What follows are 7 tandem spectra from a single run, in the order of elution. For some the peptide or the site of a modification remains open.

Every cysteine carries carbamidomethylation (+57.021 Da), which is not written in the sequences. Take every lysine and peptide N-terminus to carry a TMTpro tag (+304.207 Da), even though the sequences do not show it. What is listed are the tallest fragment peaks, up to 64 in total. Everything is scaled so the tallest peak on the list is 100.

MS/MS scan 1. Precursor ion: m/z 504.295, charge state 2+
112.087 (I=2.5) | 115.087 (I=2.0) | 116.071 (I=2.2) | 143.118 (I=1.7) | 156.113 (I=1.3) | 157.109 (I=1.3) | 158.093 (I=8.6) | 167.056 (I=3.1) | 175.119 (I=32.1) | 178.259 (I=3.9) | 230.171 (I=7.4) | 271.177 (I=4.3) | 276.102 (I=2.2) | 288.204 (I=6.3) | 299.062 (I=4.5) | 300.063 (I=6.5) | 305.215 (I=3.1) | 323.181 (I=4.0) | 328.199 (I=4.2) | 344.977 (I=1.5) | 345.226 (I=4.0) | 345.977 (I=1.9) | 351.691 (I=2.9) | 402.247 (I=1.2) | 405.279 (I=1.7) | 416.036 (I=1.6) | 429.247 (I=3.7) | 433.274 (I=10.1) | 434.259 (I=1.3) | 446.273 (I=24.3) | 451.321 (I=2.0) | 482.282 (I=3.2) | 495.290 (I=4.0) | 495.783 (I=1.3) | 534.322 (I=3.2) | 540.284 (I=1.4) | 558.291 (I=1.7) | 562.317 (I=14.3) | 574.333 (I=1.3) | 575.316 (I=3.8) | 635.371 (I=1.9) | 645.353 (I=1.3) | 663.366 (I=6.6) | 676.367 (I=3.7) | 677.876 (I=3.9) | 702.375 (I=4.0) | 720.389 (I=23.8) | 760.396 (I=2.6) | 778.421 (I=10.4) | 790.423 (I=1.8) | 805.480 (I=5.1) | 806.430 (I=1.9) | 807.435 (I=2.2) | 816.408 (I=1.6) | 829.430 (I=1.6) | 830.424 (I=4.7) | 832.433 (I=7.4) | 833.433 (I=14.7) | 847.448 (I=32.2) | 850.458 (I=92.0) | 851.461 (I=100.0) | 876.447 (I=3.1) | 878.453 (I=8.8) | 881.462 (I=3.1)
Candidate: EGATGLR (moderate, 70%)
Observed mass: 1006.575 Da
Fragment annotation: 112.087: immonium R-NH3, 157.109: y_1-H2O, 158.093: y_1-NH3, 175.119: y_1, 271.177: y_2-NH3, 288.204: y_2, 305.215: tag ion, 328.199: y_3-NH3, 345.226: y_3, 429.247: y_4-NH3, 434.259: b_1, 446.273: y_4, 495.290: parent-H2O++, 495.783: parent-NH3++, 534.322: a_3, 562.317: b_3, 574.333: y_6, 635.371: a_4, 645.353: b_4-H2O, 663.366: b_4, 702.375: b_5-H2O, 720.389: b_5

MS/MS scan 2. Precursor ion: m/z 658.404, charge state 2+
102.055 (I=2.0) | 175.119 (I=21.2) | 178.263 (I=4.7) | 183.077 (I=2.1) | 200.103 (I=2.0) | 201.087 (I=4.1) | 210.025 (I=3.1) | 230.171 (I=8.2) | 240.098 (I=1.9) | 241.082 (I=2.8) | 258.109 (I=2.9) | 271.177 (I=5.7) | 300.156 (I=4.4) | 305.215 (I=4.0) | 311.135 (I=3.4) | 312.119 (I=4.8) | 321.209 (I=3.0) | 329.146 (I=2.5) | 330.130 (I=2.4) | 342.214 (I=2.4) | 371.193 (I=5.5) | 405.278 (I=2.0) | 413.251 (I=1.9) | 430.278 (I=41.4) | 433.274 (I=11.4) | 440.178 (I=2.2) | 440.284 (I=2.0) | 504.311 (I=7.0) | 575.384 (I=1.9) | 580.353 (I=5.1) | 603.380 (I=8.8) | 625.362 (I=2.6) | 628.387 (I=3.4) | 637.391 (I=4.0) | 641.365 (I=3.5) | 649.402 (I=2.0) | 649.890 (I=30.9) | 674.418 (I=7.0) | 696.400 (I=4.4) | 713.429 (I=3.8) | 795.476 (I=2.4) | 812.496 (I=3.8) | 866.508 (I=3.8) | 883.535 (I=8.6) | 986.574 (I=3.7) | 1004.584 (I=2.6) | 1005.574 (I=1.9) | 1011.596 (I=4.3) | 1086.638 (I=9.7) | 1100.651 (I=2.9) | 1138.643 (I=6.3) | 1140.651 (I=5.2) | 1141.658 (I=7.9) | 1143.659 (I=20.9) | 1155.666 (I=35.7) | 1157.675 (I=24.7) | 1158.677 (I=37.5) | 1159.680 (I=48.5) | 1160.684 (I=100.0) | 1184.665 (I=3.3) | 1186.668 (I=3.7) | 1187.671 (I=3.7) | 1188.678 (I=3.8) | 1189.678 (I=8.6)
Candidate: not identified
Observed mass: 1314.793 Da

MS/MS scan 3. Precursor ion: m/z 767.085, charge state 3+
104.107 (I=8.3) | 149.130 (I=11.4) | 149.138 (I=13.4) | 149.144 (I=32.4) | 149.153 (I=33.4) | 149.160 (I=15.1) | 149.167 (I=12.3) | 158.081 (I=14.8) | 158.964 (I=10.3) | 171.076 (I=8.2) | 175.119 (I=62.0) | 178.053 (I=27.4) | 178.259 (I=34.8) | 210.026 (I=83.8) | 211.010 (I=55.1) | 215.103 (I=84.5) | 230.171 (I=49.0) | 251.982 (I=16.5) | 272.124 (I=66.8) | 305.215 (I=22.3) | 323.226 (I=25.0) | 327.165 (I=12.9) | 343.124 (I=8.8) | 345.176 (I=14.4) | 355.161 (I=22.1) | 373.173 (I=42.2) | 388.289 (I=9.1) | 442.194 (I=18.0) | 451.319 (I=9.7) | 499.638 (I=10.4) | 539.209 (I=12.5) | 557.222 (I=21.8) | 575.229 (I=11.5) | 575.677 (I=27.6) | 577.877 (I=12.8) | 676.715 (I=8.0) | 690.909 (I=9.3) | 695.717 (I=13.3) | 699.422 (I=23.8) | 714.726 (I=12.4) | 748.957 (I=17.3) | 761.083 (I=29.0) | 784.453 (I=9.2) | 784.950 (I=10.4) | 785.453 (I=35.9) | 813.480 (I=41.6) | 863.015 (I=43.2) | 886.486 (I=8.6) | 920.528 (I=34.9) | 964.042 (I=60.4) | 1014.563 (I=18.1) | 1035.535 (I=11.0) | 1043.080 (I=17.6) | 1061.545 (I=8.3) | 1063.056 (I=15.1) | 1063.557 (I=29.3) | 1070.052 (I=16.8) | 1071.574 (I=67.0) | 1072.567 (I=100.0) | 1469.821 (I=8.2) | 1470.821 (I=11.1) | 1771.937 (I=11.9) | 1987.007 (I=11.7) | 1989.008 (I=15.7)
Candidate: none found
Observed mass: 2298.233 Da

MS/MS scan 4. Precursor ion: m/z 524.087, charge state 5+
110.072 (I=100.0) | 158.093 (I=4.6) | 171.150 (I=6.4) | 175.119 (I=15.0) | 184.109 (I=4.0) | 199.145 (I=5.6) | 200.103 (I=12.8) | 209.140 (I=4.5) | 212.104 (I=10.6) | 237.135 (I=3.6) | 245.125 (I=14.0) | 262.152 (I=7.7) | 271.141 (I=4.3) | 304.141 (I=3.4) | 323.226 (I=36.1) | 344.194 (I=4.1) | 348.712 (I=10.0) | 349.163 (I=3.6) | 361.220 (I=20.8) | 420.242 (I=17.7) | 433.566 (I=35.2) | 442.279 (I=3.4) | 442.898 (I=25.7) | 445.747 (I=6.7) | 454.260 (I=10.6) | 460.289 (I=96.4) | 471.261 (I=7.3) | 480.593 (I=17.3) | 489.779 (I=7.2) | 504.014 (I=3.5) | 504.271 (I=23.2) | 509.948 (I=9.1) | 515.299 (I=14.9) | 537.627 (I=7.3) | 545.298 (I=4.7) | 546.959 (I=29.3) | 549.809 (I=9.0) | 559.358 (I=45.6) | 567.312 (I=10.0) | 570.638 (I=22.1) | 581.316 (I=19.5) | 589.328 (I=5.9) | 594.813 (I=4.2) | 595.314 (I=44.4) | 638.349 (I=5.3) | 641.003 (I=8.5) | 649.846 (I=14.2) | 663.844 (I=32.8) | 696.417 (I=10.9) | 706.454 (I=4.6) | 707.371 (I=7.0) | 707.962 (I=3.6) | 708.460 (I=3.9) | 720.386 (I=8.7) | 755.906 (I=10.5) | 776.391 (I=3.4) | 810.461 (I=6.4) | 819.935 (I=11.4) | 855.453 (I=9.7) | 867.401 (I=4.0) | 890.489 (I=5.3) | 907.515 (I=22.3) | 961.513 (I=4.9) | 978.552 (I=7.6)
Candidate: no reliable match
Observed mass: 2615.399 Da

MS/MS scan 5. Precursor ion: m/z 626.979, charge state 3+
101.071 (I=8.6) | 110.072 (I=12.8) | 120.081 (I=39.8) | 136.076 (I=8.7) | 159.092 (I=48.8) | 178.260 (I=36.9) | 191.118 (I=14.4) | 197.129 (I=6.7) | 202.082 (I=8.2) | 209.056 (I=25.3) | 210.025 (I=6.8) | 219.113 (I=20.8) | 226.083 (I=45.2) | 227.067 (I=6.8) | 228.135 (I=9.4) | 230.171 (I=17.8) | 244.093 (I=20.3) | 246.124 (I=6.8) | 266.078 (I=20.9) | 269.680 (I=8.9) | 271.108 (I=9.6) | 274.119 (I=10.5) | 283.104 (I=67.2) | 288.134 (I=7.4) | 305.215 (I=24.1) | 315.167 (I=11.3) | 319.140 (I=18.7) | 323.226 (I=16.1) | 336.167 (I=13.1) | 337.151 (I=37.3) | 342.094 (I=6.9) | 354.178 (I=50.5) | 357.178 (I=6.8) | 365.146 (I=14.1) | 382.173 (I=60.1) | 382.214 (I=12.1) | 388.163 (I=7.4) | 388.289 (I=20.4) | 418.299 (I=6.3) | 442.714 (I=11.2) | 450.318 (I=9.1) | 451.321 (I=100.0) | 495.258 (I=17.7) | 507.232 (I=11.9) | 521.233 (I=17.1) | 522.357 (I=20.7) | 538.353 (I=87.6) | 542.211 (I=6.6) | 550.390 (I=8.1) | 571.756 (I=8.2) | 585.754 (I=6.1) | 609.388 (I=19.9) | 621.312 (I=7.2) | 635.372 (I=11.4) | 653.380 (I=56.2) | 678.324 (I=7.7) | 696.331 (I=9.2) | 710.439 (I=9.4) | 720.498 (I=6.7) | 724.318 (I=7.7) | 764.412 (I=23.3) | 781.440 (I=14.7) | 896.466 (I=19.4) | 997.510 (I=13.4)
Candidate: unknown
Observed mass: 1877.915 Da

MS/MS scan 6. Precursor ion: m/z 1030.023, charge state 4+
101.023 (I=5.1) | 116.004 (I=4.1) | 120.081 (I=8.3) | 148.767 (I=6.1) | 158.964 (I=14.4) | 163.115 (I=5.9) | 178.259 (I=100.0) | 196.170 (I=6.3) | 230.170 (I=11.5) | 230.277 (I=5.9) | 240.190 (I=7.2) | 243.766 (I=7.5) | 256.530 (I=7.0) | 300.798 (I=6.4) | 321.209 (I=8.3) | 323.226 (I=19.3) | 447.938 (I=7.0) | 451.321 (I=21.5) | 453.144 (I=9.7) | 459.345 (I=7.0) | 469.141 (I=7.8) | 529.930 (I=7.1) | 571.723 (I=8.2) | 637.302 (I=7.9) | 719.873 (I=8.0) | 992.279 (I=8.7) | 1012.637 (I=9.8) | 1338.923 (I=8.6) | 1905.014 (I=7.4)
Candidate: unassigned
Observed mass: 4116.063 Da

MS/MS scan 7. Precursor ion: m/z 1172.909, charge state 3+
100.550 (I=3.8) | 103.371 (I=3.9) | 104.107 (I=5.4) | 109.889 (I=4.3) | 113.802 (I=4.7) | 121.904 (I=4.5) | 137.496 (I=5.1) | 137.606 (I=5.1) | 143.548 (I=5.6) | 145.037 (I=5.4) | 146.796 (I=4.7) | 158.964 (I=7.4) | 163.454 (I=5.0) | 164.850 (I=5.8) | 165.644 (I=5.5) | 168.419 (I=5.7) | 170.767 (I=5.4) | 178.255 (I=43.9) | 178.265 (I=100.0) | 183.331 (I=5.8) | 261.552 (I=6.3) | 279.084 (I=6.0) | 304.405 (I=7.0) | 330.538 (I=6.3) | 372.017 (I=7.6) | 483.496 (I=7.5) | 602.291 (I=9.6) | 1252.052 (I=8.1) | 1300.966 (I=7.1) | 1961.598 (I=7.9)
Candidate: none found
Observed mass: 3515.705 Da

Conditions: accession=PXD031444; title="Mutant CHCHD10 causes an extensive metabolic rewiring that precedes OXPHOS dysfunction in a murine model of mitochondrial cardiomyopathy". The sample was taken from Mus musculus. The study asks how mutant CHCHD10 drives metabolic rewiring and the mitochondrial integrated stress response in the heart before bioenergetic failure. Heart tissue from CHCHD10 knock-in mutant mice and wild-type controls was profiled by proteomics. Heart tissue was minced, homogenized and lysed in 9 M urea, 50 mM Tris pH 8 with phosphatase and protease inhibitors. LC-MS/MS was run on an Orbitrap Fusion Lumos. Sample conditions: material: heart. Protein digestion was performed with trypsin. Data were collected with HCD fragmentation on Orbitrap Fusion Lumos.